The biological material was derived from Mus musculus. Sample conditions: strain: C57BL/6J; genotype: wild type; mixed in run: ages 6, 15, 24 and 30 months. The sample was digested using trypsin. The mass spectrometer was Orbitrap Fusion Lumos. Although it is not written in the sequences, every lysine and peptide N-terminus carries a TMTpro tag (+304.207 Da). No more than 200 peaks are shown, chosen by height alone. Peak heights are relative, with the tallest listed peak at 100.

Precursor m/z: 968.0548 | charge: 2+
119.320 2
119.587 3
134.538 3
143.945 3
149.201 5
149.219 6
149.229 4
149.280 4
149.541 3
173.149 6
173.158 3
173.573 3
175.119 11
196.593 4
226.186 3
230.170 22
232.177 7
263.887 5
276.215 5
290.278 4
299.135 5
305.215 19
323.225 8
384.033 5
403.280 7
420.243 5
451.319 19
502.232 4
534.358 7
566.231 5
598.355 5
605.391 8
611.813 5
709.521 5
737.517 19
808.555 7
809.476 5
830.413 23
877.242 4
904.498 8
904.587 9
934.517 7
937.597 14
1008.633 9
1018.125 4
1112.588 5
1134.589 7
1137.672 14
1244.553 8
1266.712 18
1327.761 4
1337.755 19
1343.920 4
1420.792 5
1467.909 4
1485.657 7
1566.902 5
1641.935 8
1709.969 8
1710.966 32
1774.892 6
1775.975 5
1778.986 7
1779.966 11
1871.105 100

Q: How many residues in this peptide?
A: 9 residues in total.

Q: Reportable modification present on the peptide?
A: Yes. Present: oxidation on M8.

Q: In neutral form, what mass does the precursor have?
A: 1934.095 Da, i.e. (m/z − 1.00728) × 2.

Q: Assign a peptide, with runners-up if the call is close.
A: KAEAEEAM(ox)K (secure, 99%)

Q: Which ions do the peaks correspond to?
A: [(305.215, "tag ion"), (451.319, "y1"), (534.358, "y2-CH4SO"), (598.355, "y2"), (605.391, "y3-CH4SO"), (709.521, "a1"), (737.517, "b1"), (808.555, "b2"), (934.517, "y6-CH4SO"), (937.597, "b3"), (1008.633, "b4"), (1134.589, "y8-CH4SO"), (1137.672, "b5"), (1266.712, "b6"), (1337.755, "b7"), (1420.792, "b8-CH4SO")]

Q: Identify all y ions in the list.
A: y1 and y2.

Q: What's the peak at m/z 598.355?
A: m/z 598.355 is labelled y2, which refers to the last 2 residues (MK), charge 1+.

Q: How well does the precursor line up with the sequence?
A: The calculated m/z is 968.0555, so the error is -0.7 ppm.

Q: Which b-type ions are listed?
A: b1, b2, b3, b4, b5, b6 and b7.